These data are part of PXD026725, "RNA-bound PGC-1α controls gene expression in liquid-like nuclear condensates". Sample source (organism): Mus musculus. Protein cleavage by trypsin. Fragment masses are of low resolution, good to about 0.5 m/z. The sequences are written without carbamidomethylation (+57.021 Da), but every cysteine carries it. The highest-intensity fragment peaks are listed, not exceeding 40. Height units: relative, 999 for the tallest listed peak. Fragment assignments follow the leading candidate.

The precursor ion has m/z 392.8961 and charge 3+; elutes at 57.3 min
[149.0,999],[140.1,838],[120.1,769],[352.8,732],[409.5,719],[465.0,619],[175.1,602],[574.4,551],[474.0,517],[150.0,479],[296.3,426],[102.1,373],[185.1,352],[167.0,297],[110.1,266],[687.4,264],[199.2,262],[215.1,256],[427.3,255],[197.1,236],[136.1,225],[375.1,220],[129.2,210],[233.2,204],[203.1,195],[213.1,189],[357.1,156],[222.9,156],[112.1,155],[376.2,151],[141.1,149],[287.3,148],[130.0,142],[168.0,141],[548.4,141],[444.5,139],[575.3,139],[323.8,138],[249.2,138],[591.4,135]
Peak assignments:
a1+: 102.1
immonium F: 120.1
y1+: 175.1
a2+: 203.1
b2-H2O+: 213.1
y3++: 222.9
y4++: 296.3
y5++: 352.8
y6++: 409.5
y3-NH3+: 427.3
y3+: 444.5
y7++: 474.0
y4+: 591.4
Call: ETELLFLRR
Match confidence: high
PTMs: none
Molecular formula: C53H89N15O15
Theoretical neutral mass: 1175.6663 Da
Mass error: +0.2 ppm
Bonds covered: 6 of 8
Source protein: Obscurin-like protein 1 (Obsl1, D3YYU8)
Protein positions: 1354-1362
Neutral mass: 1175.666 Da